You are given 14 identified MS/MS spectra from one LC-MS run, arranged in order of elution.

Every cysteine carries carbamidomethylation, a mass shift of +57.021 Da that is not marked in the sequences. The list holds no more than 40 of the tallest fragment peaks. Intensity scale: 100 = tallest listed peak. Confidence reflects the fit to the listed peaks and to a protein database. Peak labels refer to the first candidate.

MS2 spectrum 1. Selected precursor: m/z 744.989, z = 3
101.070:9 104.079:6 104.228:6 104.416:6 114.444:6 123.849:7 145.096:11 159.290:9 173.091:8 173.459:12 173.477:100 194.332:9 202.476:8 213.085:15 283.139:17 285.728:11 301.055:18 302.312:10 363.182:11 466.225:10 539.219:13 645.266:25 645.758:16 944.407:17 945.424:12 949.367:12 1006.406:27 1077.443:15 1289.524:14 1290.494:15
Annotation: 363.18 -> y3+ +SEK; 1006.41 -> y9+; 1077.44 -> y10+ +A; 539.22 -> y10++; 1289.52 -> y12+ +PD; 645.27 -> y12++; 173.09 -> b2+ +AT; 283.14 -> b3-H2O+; 145.10 -> a2+; 101.07 -> Imm-Q
Proposed peptide: ATQEKEEQPDAGGCTHMSEK
Probability correct: 90%
Order not fixed by the main ion series: A1-T2, Q3-Q8, P9-D10, G12-M17, S18-K20

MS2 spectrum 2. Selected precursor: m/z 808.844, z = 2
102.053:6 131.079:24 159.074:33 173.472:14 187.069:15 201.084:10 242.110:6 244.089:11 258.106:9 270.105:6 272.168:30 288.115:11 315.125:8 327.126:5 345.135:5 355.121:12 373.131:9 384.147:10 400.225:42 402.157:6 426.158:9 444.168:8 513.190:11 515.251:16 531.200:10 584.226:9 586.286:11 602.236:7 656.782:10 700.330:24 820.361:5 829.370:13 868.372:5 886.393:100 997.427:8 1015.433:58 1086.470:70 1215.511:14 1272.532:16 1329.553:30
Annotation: 272.17 -> y2+ +PR; 400.23 -> y4+ +GA; 515.25 -> y5+ +D; 586.29 -> y6+ +A; 700.33 -> y7+ +N; 829.37 -> y8+ +E; 886.39 -> y9+ +G; 1015.43 -> y10+ +E; 1086.47 -> y11+ +A; 1215.51 -> y12+ +E; 1272.53 -> y13+ +G; 1329.55 -> y14+ +G; 159.07 -> b2+ +SA; 288.12 -> b3+ +E; 345.14 -> b4+ +G; 402.16 -> b5+ +G; 531.20 -> b6+ +E; 602.24 -> b7+ +A; 868.37 -> y9-H2O+; 997.43 -> y10-H2O+; 270.11 -> b3-H2O+; 327.13 -> b4-H2O+; 384.15 -> b5-H2O+; 513.19 -> b6-H2O+; 584.23 -> b7-H2O+; 131.08 -> a2+; 187.07 -> EG internal; 201.08 -> AE internal; 244.09 -> EN internal; 258.11 -> AEG internal; 315.13 -> ENA internal; 373.13 -> EGGE internal; 102.05 -> Imm-E
Proposed peptide: SAEGGEAEGENADGAPR
Probability correct: 99%
Order not fixed by the main ion series: S1-A2, G14-A15, P16-R17

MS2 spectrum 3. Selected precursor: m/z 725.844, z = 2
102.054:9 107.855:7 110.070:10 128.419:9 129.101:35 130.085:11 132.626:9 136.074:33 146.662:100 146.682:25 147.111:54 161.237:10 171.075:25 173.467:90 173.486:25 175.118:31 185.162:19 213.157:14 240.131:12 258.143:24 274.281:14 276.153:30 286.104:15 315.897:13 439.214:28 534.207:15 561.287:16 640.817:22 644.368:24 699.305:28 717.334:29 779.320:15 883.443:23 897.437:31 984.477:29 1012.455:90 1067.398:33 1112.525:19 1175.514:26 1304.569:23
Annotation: 147.11 -> y1+ +K; 276.15 -> y2+ +E; 439.21 -> y3+ +Y; 699.31 -> b6+; 897.44 -> b8+ +VV; 1012.46 -> b9+ +D; 1175.51 -> b10+ +Y; 1304.57 -> b11+ +E; 129.10 -> y1-H2O+; 130.09 -> y1-NH3+; 258.14 -> y2-H2O+; 717.33 -> precursor-NH3++; 102.05 -> Imm-E; 136.07 -> Imm-Y
Proposed peptide: RDEPSNVVDYEK
Probability correct: 90%
Order not fixed by the main ion series: R1-N6

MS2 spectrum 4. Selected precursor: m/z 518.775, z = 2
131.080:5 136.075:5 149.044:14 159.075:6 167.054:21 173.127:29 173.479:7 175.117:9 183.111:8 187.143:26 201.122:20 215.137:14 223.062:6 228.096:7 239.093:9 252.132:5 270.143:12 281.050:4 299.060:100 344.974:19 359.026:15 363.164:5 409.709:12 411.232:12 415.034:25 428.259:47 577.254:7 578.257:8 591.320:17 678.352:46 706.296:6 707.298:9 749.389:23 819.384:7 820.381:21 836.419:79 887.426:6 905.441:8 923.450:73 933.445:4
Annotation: 175.12 -> y1+ +R; 428.26 -> y4+ +PGV; 591.32 -> y5+ +Y; 678.35 -> y6+ +S; 749.39 -> y7+ +A; 836.42 -> y8+ +S; 923.45 -> y9+ +S; 201.12 -> b2+ +IS; 411.23 -> y4-NH3+; 409.71 -> y8-H2O++; 905.44 -> y9-H2O+; 183.11 -> b2-H2O+; 270.14 -> b3-H2O+; 173.13 -> a2+; 131.08 -> SA-CO internal; 159.08 -> SA internal; 136.08 -> Imm-Y
Proposed peptide: ISSASYPGVR
Probability correct: 99%
Order not fixed by the main ion series: P7-V9

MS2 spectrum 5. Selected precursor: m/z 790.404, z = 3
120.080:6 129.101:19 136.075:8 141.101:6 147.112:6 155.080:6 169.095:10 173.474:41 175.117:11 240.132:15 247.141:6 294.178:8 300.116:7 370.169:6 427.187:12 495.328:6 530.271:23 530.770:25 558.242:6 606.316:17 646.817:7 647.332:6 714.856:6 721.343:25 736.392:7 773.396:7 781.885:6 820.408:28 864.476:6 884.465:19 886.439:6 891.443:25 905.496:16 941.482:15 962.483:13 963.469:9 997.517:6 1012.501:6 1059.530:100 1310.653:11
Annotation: 175.12 -> y1+ +R; 606.32 -> y6+; 721.34 -> y7+ +D; 820.41 -> y8+ +V; 891.44 -> y9+ +A; 962.48 -> y10+ +A; 1059.53 -> y11+ +P; 530.27 -> y11++; 714.86 -> y15++; 884.47 -> b8+; 941.48 -> b9+ +G; 1310.65 -> b13+; 300.12 -> b3-H2O+; 558.24 -> b5-NH3+; 646.82 -> b13-H2O++; 141.10 -> PA-CO internal; 155.08 -> GP internal; 169.10 -> PA internal; 240.13 -> PAA internal; 370.17 -> PGSQ internal; 530.77 -> y11++ iso1
Proposed peptide: DTTEKPLVGPGSQPAAVDSSSAVR
Probability correct: 90%
Order not fixed by the main ion series: D1-V8, P10-Q13, S19-V23

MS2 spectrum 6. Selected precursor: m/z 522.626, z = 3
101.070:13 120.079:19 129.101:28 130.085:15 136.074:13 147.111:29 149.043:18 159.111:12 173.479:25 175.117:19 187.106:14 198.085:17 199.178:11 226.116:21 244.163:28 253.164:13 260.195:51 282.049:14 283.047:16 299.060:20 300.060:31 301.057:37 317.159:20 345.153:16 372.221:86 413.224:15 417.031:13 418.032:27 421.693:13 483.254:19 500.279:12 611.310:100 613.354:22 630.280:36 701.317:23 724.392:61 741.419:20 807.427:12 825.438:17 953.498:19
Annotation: 147.11 -> y1+ +K; 372.22 -> y3+ +PQ; 500.28 -> y4+ +Q; 741.42 -> y6+ +QI; 611.31 -> b5+; 724.39 -> b6+ +I; 825.44 -> b7+ +T; 413.22 -> b7++; 953.50 -> b8+ +Q; 129.10 -> y1-H2O+; 130.09 -> y1-NH3+; 483.25 -> y4-NH3+; 253.16 -> b2-NH3+; 175.12 -> b3-H2O++; 807.43 -> b7-H2O+; 226.12 -> QP internal; 101.07 -> Imm-Q
Proposed peptide: LRPEDITQIQPQK
Probability correct: 99%
Order not fixed by the main ion series: L1-D5, P11-Q12

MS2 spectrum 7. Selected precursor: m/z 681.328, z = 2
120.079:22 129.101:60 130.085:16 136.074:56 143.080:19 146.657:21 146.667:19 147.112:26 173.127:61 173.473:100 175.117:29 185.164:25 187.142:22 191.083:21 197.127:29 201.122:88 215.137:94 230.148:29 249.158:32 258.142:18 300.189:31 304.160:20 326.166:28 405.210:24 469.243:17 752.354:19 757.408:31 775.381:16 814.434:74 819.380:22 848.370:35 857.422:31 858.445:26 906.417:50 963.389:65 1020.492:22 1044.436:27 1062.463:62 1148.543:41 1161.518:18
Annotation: 175.12 -> y1+ +R; 848.37 -> y8+; 963.39 -> y9+ +D; 1062.46 -> y10+ +V; 1161.52 -> y11+ +V; 201.12 -> b2+ +SL; 300.19 -> b3+ +V; 1044.44 -> y10-H2O+; 173.13 -> a2+
Proposed peptide: SLVVDSGEDDLGR
Probability correct: 90%
Order not fixed by the main ion series: S1-L2, S6-G12

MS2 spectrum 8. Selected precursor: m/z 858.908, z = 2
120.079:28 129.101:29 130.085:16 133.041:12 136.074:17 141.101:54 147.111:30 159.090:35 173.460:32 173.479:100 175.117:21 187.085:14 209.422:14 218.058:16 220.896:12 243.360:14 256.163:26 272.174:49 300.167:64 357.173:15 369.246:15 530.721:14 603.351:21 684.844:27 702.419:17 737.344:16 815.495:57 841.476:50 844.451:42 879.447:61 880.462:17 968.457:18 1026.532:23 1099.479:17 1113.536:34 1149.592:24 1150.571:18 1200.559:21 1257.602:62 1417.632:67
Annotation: 147.11 -> y1+ +K; 879.45 -> y8+; 1026.53 -> y9+ +F; 1113.54 -> y10+ +S; 1200.56 -> y11+ +S; 1257.60 -> y12+ +G; 1417.63 -> y13+ +C; 300.17 -> b2+ +IW; 129.10 -> y1-H2O+; 130.09 -> y1-NH3+; 272.17 -> a2+; 120.08 -> Imm-F; 133.04 -> Imm-C(cam); 159.09 -> Imm-W
Proposed peptide: IWCGSSFGGQTEFLK
Probability correct: 90%
Order not fixed by the main ion series: I1-W2, G8-L14

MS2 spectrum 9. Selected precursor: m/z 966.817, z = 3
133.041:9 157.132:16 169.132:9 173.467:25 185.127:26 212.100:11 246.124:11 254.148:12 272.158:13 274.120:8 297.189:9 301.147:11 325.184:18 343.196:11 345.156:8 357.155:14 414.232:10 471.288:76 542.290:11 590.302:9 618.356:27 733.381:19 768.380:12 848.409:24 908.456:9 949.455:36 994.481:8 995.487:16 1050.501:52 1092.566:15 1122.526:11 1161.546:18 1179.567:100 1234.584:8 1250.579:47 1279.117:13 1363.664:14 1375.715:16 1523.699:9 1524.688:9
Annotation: 471.29 -> y5+; 618.36 -> y6+ +F; 733.38 -> y7+ +D; 848.41 -> y8+ +D; 949.46 -> y9+ +T; 1050.50 -> y10+ +T; 1250.58 -> y12+ +AE; 1363.66 -> y13+ +L; 1523.70 -> y14+ +C; 1122.53 -> y21++; 185.13 -> b2+ +LA; 272.16 -> b3+ +S; 343.20 -> b4+ +A; 414.23 -> b5+ +A; 542.29 -> b6+ +Q; 1092.57 -> b11+; 590.30 -> b12++ +S; 1375.72 -> b14+ +PV; 768.38 -> b15++ +C; 1234.58 -> y23-NH3++; 254.15 -> b3-H2O+; 325.18 -> b4-H2O+; 157.13 -> a2+; 212.10 -> PGG internal; 246.12 -> CL-CO internal; 274.12 -> CL internal; 301.15 -> ASAA internal; 345.16 -> CLA internal; 357.16 -> PVC internal; 133.04 -> Imm-C(cam)
Proposed peptide: LASAAQLNSHVSPVCLAETTDDFPGGLK
Probability correct: 99%
Order not fixed by the main ion series: L1-A2, N8-V11, P13-V14, A17-E18, P24-K28

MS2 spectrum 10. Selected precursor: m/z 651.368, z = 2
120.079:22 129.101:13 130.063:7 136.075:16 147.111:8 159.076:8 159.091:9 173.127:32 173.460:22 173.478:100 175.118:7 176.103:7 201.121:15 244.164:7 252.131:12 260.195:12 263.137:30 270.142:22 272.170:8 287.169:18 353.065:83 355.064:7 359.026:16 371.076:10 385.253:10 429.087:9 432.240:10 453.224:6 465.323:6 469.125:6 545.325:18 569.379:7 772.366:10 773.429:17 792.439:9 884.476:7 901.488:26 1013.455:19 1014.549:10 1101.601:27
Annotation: 147.11 -> y1+ +K; 260.20 -> y2+ +L; 432.24 -> y4+ +GD; 545.33 -> y5+ +L; 773.43 -> y7+ +EV; 901.49 -> y8+ +Q; 1101.60 -> y10+ +SI; 201.12 -> b2+ +VT; 129.10 -> y1-H2O+; 270.14 -> b3-H2O+; 173.13 -> a2+
Proposed peptide: VTSIQEVLGDLK
Probability correct: 99%
Order not fixed by the main ion series: V1-T2, S3-I4, E6-V7, G9-D10

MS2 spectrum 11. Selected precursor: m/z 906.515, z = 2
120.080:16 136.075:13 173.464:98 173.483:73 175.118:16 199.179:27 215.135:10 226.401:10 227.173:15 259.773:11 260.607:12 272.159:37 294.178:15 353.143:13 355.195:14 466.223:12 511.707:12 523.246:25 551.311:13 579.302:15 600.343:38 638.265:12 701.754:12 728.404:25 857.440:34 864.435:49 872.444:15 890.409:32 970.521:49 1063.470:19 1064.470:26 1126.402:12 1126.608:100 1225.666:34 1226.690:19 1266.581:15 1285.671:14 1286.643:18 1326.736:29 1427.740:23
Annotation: 175.12 -> y1+ +R; 600.34 -> y6+; 728.40 -> y7+ +Q; 857.44 -> y8+ +E; 970.52 -> y9+ +L; 1126.61 -> y11+ +GV; 1225.67 -> y12+ +V; 1326.74 -> y13+ +T; 272.16 -> b3+ +SAI; 355.20 -> PLGS internal
Proposed peptide: SAILTTVGVLEQPLGSAR
Probability correct: 99%
Order not fixed by the main ion series: S1-I3, L4-T5, G8-V9, P13-A17

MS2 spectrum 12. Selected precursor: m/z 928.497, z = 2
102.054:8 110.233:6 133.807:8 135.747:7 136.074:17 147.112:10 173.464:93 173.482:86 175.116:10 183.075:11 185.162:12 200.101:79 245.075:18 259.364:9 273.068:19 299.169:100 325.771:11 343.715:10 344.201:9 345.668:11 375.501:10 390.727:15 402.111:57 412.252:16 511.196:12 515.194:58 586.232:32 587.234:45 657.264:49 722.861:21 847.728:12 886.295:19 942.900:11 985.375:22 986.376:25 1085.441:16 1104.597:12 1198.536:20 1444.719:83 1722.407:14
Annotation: 147.11 -> y1+ +K; 1104.60 -> y9+; 1444.72 -> y12+ +PEN; 722.86 -> y12++; 200.10 -> b2+ +AQ; 299.17 -> b3+ +V; 412.25 -> b4+ +L; 183.08 -> b2-NH3+; 102.05 -> Imm-E
Proposed peptide: AQVLPENTQELIEMIK
Probability correct: 90%
Order not fixed by the main ion series: A1-Q2, P5-N7, T8-I15

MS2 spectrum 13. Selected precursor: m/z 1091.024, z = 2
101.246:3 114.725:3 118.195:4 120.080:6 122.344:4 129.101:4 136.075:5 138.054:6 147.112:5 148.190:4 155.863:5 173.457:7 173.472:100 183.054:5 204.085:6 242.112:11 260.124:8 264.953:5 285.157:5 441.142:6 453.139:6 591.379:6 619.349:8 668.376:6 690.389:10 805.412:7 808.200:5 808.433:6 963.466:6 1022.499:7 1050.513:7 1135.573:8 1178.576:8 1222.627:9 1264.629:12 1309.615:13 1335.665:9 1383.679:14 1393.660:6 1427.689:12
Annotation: 147.11 -> y1+ +K; 591.38 -> y5+; 1022.50 -> y9+; 1135.57 -> y10+ +L; 1264.63 -> y11+ +E; 1427.69 -> y12+ +Y; 260.12 -> b3+ +STA; 129.10 -> y1-H2O+; 242.11 -> b3-H2O+; 120.08 -> Imm-F; 136.08 -> Imm-Y
Proposed peptide: STAISMYYELSDNDLAFIK
Probability correct: 90%
Order not fixed by the main ion series: S1-A3, I4-Y7, S11-D14, L15-I18

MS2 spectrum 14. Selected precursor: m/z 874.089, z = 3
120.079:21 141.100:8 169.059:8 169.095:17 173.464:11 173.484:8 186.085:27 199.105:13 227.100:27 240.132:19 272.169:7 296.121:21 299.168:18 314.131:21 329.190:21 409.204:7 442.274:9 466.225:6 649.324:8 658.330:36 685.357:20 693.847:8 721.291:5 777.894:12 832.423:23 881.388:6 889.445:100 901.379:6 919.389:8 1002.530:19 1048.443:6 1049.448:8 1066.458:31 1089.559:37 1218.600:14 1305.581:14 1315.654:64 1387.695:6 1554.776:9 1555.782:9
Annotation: 272.17 -> y2+ +PR; 329.19 -> y3+ +G; 442.27 -> y4+ +L; 685.36 -> y6+ +NE; 832.42 -> y7+ +F; 889.45 -> y8+ +G; 1002.53 -> y9+ +L; 1089.56 -> y10+ +S; 1218.60 -> y11+ +E; 1315.65 -> y12+ +P; 658.33 -> y12++; 693.85 -> y13++ +A; 1554.78 -> y15+ +PA; 777.89 -> y15++; 186.09 -> b2+ +GQ; 299.17 -> b3+ +L; 721.29 -> b6+ +FCD; 919.39 -> b8+ +PT; 1066.46 -> b9+ +F; 1305.58 -> b12+ +PAA; 649.32 -> y12-H2O++; 169.06 -> b2-NH3+; 901.38 -> b8-H2O+; 1048.44 -> b9-H2O+; 141.10 -> PA-CO internal; 169.10 -> PA internal; 199.11 -> PT internal; 227.10 -> PE internal; 240.13 -> PAA internal; 296.12 -> DPT-H2O internal; 314.13 -> DPT internal; 466.23 -> PAAPE internal; 120.08 -> Imm-F; 1555.78 -> y15+ iso1
Proposed peptide: GQLFCDPTFPAAPESLGFNELGPR
Probability correct: 99%
Order not fixed by the main ion series: G1-Q2, F4-D6, P7-T8, P10-A11, N19-E20, P23-R24

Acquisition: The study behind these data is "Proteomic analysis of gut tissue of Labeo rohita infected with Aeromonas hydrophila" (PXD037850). Material from Labeo rohita was analysed. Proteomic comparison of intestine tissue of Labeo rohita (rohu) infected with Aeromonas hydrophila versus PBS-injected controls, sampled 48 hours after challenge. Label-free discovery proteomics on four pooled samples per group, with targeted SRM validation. Proteolytic enzyme: trypsin. Instrument used: Orbitrap Fusion. Fragmentation used: HCD.